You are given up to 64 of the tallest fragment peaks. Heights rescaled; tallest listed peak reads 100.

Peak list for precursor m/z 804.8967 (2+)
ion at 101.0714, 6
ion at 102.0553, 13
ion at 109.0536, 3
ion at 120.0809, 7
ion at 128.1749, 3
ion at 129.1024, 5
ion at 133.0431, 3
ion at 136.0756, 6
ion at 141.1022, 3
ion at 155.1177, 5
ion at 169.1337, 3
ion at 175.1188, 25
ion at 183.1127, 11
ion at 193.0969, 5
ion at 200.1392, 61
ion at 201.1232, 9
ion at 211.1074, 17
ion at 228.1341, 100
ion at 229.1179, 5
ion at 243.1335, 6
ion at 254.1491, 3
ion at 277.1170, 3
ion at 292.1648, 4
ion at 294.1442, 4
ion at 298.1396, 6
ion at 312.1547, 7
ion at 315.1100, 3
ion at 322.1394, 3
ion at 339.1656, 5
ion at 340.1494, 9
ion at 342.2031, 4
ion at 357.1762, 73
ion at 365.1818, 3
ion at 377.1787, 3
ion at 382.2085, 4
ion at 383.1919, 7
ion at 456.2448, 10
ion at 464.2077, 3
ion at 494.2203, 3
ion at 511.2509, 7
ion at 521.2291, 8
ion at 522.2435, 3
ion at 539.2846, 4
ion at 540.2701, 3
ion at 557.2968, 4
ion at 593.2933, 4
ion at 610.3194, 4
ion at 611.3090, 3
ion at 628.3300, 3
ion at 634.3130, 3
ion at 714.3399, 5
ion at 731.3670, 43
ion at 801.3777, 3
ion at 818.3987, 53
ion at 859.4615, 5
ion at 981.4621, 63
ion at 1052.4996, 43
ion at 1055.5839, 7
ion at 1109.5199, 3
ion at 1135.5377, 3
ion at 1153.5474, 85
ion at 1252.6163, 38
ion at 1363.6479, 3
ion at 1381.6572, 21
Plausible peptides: {"[Carbamidomethyl]-GLEVTAYSPLGSSDR": 0.55}
Identified fragments: 102.0553 (imm E), 136.0756 (imm Y), 175.1188 (y(1)), 183.1127 (int(VT-H2O)), 200.1392 (a(2)), 201.1232 (int(VT)), 211.1074 (int(EV-H2O)), 228.1341 (b(2)), 229.1179 (int(EV)), 243.1335 (int(LE)), 322.1394 (int(AYS)), 339.1656 (b(3)-H2O), 342.2031 (int(LEV)), 357.1762 (b(3)), 377.1787 (y(3)), 456.2448 (b(4)), 464.2077 (y(4)), 521.2291 (y(5)), 539.2846 (b(5)-H2O), 557.2968 (b(5)), 610.3194 (b(6)-H2O), 628.3300 (b(6)), 634.3130 (y(6)), 714.3399 (y(7)-NH3), 731.3670 (y(7)), 801.3777 (y(8)-NH3), 818.3987 (y(8)), 981.4621 (y(9)), 1052.4996 (y(10)), 1135.5377 (y(11)-H2O), 1153.5474 (y(11)), 1252.6163 (y(12)), 1363.6479 (y(13)-H2O), 1381.6572 (y(13))

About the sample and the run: The study covers Homo sapiens and Mus musculus. Sample conditions: strain: 4T1 (breast cancer cell line); material: exosomes from cell culture supernatant; extract: sequential ultracentrifugation, tryptic digest. Enzyme: trypsin. Fragment ions were generated by HCD.